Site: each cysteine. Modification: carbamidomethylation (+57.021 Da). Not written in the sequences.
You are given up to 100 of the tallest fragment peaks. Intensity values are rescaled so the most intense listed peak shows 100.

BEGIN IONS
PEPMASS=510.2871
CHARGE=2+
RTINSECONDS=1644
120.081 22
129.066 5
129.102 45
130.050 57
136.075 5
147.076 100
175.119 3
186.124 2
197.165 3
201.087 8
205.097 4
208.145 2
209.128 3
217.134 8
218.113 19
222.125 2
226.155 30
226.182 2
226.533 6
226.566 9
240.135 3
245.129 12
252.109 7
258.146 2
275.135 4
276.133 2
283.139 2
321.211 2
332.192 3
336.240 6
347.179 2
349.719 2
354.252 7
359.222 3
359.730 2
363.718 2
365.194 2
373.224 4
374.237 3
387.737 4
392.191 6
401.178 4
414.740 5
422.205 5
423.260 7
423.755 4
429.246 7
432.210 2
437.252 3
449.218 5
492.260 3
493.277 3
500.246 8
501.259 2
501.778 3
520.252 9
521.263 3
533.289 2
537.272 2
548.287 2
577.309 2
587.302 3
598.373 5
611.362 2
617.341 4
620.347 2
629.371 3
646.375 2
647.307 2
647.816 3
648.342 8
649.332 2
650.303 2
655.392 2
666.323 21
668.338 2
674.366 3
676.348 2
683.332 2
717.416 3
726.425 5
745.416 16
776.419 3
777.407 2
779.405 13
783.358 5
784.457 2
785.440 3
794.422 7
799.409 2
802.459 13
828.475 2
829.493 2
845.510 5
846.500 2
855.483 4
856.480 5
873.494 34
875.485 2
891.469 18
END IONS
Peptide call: KPKPFFGAQ
Confidence: 0.99
Theoretical neutral mass: 1018.5600 Da | Intensity explained: 61% | From protein: Maltose-binding periplasmic protein (Ferpe_0984, H9UC51) | Organism: Fervidobacterium pennivorans | Cleavage: one end was not made by the enzyme
What each peak is: 147.076 is y1 | 218.113 is y2 | 275.135 is y3 | 422.205 is y4 | 666.323 is y6 | 794.422 is y7 | 891.469 is y8 | 226.155 is b2 | 354.252 is b3 | 598.373 is b5 | 373.224 is b6++ | 802.459 is b7 | 873.494 is b8 | 437.252 is b8++ | 129.066 is y1-H2O | 130.050 is y1-NH3 | 201.087 is y2-NH3 | 208.145 is b2-H2O | 209.128 is b2-NH3 | 336.240 is b3-H2O | 784.457 is b7-H2O | 785.440 is b7-NH3 | 855.483 is b8-H2O | 856.480 is b8-NH3 | 501.778 is prec-NH3++ | 205.097 is int FG | 217.134 is int PF-CO | 245.129 is int PF | 276.133 is int FGA | 449.218 is int PFFG | 520.252 is int PFFGA | 617.341 is int PKPFF | 674.366 is int PKPFFG | 120.081 is imm F

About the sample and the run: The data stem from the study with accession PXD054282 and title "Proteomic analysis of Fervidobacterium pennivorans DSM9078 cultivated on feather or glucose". The sample originates from Fervidobacterium pennivorans DSM 9078. Conditions of this sample: strain: DSM 9078; genome: CP003260. Digestion of the proteins employed trypsin. Source instrument: Orbitrap Exploris 480.